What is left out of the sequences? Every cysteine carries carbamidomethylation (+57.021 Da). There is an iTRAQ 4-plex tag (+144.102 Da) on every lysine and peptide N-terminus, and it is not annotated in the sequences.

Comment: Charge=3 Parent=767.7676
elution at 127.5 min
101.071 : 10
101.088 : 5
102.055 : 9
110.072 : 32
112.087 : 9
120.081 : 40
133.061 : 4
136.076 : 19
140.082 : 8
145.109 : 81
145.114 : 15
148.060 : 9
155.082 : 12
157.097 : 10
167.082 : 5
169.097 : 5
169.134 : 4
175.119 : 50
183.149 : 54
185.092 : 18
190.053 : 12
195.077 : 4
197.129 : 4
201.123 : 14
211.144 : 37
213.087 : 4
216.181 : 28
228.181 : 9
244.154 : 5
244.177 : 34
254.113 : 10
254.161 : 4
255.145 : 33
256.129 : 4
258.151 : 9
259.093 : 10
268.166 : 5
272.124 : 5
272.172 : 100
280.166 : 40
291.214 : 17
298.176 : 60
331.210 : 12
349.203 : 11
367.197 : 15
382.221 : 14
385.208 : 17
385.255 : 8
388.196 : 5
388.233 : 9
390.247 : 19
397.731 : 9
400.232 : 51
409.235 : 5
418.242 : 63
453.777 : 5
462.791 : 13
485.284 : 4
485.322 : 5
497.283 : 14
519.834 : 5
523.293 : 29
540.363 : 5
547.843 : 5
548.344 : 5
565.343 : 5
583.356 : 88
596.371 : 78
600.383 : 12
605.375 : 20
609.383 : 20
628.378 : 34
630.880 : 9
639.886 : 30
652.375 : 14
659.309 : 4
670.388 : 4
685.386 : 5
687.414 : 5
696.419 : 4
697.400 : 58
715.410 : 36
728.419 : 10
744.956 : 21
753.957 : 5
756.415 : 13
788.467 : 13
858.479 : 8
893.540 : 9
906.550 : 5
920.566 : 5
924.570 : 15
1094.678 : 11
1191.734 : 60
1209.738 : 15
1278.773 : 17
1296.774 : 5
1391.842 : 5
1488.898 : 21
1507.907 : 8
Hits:
1. VSSPLSPLSPGIKS(ph)PTIPR, probability 0.98
PTMs: phosphorylation on S14
Molecular formula: C95[13C]6H174N25[15N]2O31P
Calculated mass: 2300.2749 Da
Share of listed intensity explained: 73%
Precursor neutral mass: 2300.281 Da
Stretches of unproven order: P4-L5, P7-S14, P15-T16
What each peak is:
m/z 272.172: y2
m/z 583.356: y5
m/z 145.109: whole tag
m/z 596.371: y10-H3PO4^2
m/z 418.242: b3
m/z 298.176: SPL internal
m/z 1191.734: y10-H3PO4
m/z 697.400: b6-H2O
m/z 183.149: PL-CO internal
m/z 400.232: b3-H2O
m/z 175.119: y1
m/z 280.166: SPL-H2O internal
m/z 211.144: PL internal
m/z 715.410: b6
m/z 244.177: b1
m/z 628.378: b5
m/z 255.145: y2-NH3
m/z 639.886: y11-H3PO4^2
m/z 216.181: a1
m/z 744.956: y13-H3PO4^2
m/z 1488.898: y13-H3PO4
m/z 390.247: a3
m/z 185.092: SP internal
m/z 1278.773: y11-H3PO4
m/z 385.208: SSPL internal
m/z 924.570: y7-H3PO4
m/z 201.123: LS internal
m/z 652.375: y6-H3PO4
m/z 497.283: b4-H2O
m/z 788.467: y14-H3PO4^2
m/z 462.791: y7-H3PO4^2
m/z 331.210: b2
m/z 155.082: PG internal
m/z 600.383: a5
m/z 1094.678: y9-H3PO4
m/z 157.097: SP-CO internal
m/z 254.113: SSP-H2O internal
m/z 893.540: y16-H3PO4^2
m/z 112.087: immonium R-NH3
m/z 385.255: y3
m/z 565.343: y5-H2O
m/z 268.166: PGI internal
m/z 540.363: PGIK internal
m/z 687.414: a6
m/z 272.124: SSP internal
m/z 1391.842: y12-H3PO4
m/z 548.344: y9-H3PO4^2 iso1
m/z 167.082: SP-H2O internal
m/z 547.843: y9-H3PO4^2
m/z 254.161: y2-H2O

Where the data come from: This one is from Mus musculus. Recorded for this sample: material: primary astrocytes; extract: singly phosphorylated peptides; fraction: 2. Cleavage enzyme: trypsin. MS used: Q Exactive.